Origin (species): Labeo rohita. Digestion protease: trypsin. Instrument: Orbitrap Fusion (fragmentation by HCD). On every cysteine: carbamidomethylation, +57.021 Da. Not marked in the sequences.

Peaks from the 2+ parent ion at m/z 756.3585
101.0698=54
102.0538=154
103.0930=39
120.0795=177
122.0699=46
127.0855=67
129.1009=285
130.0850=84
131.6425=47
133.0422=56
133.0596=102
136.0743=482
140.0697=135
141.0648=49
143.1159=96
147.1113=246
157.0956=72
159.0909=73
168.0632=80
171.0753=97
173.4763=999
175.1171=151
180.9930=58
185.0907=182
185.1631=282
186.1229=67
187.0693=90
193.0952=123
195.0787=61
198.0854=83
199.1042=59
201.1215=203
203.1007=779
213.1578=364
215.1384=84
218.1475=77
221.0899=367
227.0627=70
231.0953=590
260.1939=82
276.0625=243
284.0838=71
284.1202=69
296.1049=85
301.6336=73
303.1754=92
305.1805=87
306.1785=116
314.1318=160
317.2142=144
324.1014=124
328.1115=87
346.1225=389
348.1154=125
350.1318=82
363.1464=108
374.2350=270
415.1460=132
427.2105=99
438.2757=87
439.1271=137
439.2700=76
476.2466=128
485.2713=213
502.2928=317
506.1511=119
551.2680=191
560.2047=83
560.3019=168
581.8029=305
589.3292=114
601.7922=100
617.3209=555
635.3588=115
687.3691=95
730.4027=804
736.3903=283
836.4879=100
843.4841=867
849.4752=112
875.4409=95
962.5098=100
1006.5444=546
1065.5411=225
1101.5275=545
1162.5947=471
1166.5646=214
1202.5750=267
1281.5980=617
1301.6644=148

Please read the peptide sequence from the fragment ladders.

The 2+ precursor ion, m/z 756.3585, has neutral mass 1510.702 Da.

y ladder from the C-terminus, baseline water + proton = 19.018:
y1 147.1113: +128.0935 = K
y2 260.1939: +113.0826 = L/I
y3 317.2142: +57.0203 = G
y4 374.2350: +57.0208 = G
y5 502.2928: +128.0578 = Q
y6 617.3209: +115.0281 = D
y7 730.4027: +113.0818 = L/I
y8 843.4841: +113.0814 = L/I
y9 1006.5444: +163.0603 = Y
y10 1166.5646: +160.0202 = C(+57.02)
y11 1281.5980: +115.0334 = D
Step from the last y ion to MH+: 230.11 = a mass that would fit M + V

The b series goes from the N-terminus, and its starting value is a proton (1.007):
b2 231.0953: +230.0880 = a mass that would fit E + T
b3 346.1225: +115.0272 = D
b4 506.1511: +160.0286 = C(+57.02)

Combined: <gap 230.0880>DCYLLDQGGLK. These steps give only the mass of each gap. Mass does not tell L from I, so L stands for either.

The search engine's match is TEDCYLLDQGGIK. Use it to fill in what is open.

TE accounts for the 230.0880 gap (calc. 230.090).
Peptide mass: 1510.697 Da (calculated).

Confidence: 99%
Interpreted peaks: 101.0698 (imm Q); 102.0538 (imm E); 129.1009 (y1-18); 130.0850 (y1-17); 133.0422 (imm C(cam)); 136.0743 (imm Y); 147.1113 (y1); 203.1007 (a2); 231.0953 (b2); 260.1939 (y2); 276.0625 (internal DC); 317.2142 (y3); 328.1115 (b3-18); 346.1225 (b3); 374.2350 (y4); 485.2713 (y5-17); 502.2928 (y5); 506.1511 (b4); 617.3209 (y6); 730.4027 (y7); 843.4841 (y8); 1006.5444 (y9); 1166.5646 (y10); 1281.5980 (y11)